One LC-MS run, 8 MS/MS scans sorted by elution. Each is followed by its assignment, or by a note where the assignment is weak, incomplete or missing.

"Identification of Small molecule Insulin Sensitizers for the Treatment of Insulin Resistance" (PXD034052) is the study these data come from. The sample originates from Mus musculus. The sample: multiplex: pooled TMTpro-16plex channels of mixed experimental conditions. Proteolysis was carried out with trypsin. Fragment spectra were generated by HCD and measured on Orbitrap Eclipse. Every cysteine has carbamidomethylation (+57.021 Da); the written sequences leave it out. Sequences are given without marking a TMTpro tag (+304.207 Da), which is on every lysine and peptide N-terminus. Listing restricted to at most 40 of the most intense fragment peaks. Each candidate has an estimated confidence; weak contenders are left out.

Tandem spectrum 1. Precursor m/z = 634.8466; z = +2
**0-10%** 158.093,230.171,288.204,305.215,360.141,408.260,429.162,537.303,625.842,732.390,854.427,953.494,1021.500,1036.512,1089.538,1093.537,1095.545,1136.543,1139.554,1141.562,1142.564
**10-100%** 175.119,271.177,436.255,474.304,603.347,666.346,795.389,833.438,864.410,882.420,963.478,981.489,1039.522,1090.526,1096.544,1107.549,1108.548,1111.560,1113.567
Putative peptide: MTEESVIR
Confidence: near certain
Formula: C47[13C]7H94N12[15N]2O18S | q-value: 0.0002 | Source protein: Ethylmalonyl-CoA decarboxylase (Echdc1, Q9D9V3)
Marked peaks: y1-NH3 = 158.093 | y1 = 175.119 | y2-NH3 = 271.177 | y2 = 288.204 | intact tag = 305.215 | TEE internal = 360.141 | a1 = 408.260 | b1 = 436.255 | y4 = 474.304 | b2 = 537.303 | y5 = 603.347 | precursor-H2O^2 = 625.842 | b3 = 666.346 | y6 = 732.390 | b4 = 795.389 | y7 = 833.438 | a5 = 854.427 | b5-H2O = 864.410 | b5 = 882.420 | a6 = 953.494 | b6-H2O = 963.478 | b6 = 981.489

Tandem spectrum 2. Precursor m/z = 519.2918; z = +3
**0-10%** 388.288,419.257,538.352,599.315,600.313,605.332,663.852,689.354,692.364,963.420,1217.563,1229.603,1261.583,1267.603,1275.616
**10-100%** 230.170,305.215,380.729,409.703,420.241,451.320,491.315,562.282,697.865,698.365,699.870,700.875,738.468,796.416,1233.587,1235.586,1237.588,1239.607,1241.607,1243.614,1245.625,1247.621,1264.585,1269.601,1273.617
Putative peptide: NVYDSISK with a sodium ion in place of a proton (+21.982 Da); the site is not settled
Confidence: toss-up
Marked peaks: intact tag = 305.215 | b1 = 419.257 | y1 = 451.320 | y2 = 538.352 | y4 = 738.468

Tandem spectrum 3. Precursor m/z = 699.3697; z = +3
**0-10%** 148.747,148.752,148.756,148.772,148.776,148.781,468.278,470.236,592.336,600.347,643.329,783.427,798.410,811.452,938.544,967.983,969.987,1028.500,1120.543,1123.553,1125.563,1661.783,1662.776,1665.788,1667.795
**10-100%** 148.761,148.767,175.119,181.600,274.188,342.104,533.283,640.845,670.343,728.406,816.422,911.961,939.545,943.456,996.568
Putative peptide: YTLETRPN(deam)QEGIDVR
Confidence: very likely
Formula: C84[13C]7H147N23[15N]2O31 | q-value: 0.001 | Source protein: Insulin-degrading enzyme (Ide, Q9JHR7)
Marked peaks: y1 = 175.119 | y2 = 274.188 | b1 = 468.278 | TRPN(deam) internal = 470.236 | b8^2 = 640.845 | y11^2 = 643.329 | y7-H2O = 798.410 | b4 = 811.452 | y7 = 816.422 | b13^2 = 911.961 | y9 = 1028.500

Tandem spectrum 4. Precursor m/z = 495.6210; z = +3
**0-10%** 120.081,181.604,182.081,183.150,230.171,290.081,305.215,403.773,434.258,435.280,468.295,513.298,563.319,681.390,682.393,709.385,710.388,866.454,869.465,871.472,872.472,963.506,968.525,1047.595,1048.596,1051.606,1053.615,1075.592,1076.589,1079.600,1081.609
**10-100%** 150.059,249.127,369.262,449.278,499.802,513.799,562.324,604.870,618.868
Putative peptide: KCEPIVM
Confidence: near certain
Formula: C53[13C]14H115N11[15N]4O17S2 | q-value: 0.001 | Source protein: Coronin-1B (Coro1b, Q9WUM3)
Marked peaks: y1 = 150.059 | y2 = 249.127 | CE internal = 290.081 | intact tag = 305.215 | b1^2 = 369.262 | b2^2 = 449.278 | b3^2 = 513.799 | b4^2 = 562.324 | b5^2 = 618.868

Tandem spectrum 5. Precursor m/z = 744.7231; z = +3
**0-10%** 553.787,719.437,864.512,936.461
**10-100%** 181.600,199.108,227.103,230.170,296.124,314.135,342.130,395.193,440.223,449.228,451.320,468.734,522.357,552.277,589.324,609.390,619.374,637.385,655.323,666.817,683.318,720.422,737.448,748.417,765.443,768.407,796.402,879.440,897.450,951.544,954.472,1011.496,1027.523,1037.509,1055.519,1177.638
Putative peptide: SCMLTGTPESVQS(fo)AK
Confidence: likely
Close rivals: SCMLTGTPES(fo)VQSAK (long shot)
Source protein: Far upstream element-binding protein 1 (Fubp1, Q91WJ8)
Marked peaks (top candidate): TP internal = 199.108 | PE internal = 227.103 | PES-H2O internal = 296.124 | PES internal = 314.135 | y1 = 451.320 | y2 = 522.357 | b2 = 552.277 | y8^2 = 589.324 | y3-H2O = 619.374 | y3 = 637.385 | a3 = 655.323 | b3 = 683.318 | y4-NH3 = 748.417 | y4 = 765.443 | a4 = 768.407 | b4 = 796.402 | y5 = 864.512 | b5-H2O = 879.440 | b5 = 897.450 | b6-H2O = 936.461 | y6 = 951.544 | b6 = 954.472 | a7 = 1027.523 | b7-H2O = 1037.509 | b7 = 1055.519 | y8 = 1177.638

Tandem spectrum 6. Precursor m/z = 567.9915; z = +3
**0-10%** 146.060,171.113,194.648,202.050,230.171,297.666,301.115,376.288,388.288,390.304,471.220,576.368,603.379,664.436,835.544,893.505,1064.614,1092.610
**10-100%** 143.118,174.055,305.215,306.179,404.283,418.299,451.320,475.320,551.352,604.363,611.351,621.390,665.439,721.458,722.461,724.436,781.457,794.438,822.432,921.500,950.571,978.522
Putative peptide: LGEW(diox)VGLCK
Confidence: very likely
Formula: C64[13C]14H126N14[15N]4O21S | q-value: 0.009 | Source protein: Small ribosomal subunit protein eS12 (Rps12, P63323)
Marked peaks: GL-CO internal = 143.118 | GL internal = 171.113 | y2-NH3^2 = 297.666 | intact tag = 305.215 | y2^2 = 306.179 | a1 = 390.304 | b1 = 418.299 | y1 = 451.320 | b2 = 475.320 | a3 = 576.368 | b3 = 604.363 | y2 = 611.351 | y3 = 724.436 | y4 = 781.457 | a4 = 794.438 | b4 = 822.432 | a5 = 893.505 | b5 = 921.500 | b6 = 978.522

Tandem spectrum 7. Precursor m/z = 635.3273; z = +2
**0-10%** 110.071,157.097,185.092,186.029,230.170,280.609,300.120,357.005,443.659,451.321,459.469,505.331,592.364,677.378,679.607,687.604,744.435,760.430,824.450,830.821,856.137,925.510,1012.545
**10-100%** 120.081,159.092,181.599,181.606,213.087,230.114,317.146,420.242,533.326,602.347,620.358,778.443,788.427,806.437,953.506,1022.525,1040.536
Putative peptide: DISWFSPN
Confidence: near certain
Formula: C53[13C]7H85N11[15N]2O17 | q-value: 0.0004 | Source protein: Neural cell adhesion molecule 1 (Ncam1, P13595)
Marked peaks: F immonium = 120.081 | SP-CO internal = 157.097 | W immonium = 159.092 | SP internal = 185.092 | y2-NH3 = 213.087 | y2 = 230.114 | y3-NH3 = 300.120 | y3 = 317.146 | b1 = 420.242 | a2 = 505.331 | b2 = 533.326 | a3 = 592.364 | b3-H2O = 602.347 | b3 = 620.358 | a4 = 778.443 | b4-H2O = 788.427 | b4 = 806.437 | a5 = 925.510 | b5 = 953.506 | a6 = 1012.545 | b6-H2O = 1022.525 | b6 = 1040.536

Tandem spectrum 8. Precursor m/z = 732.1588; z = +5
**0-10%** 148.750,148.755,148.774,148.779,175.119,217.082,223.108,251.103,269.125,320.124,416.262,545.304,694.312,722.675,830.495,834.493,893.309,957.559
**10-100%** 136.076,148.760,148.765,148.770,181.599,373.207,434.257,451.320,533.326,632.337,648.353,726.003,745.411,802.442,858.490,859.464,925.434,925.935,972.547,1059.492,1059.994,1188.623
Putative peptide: EVDPLVYNM(ox)SHEDPGNVSYSEIGGLSEQIR with an M+2 precursor
Confidence: very likely
Close rivals: EVDPLVYNMSHEDP(ox)GNVSYSEIGGLSEQIR with an M+2 precursor (long shot)
Formula: C151[13C]7H245N39[15N]2O56S | Source protein: 26S proteasome regulatory subunit 10B (Psmc6, P62334)
Marked peaks (top candidate): Y immonium = 136.076 | y1 = 175.119 | SE internal = 217.082 | SY-CO internal = 223.108 | SY internal = 251.103 | PGN internal = 269.125 | y3 = 416.262 | b1 = 434.257 | b2 = 533.326 | y4 = 545.304 | y5 = 632.337 | b3 = 648.353 | b4 = 745.411 | y7 = 802.442 | a5 = 830.495 | b5 = 858.490 | y8 = 859.464 | b13^2 = 925.434 | b13^2 M+1 = 925.935 | b6 = 957.559 | y9 = 972.547 | b16^2 = 1059.492 | b16^2 M+1 = 1059.994 | y11 = 1188.623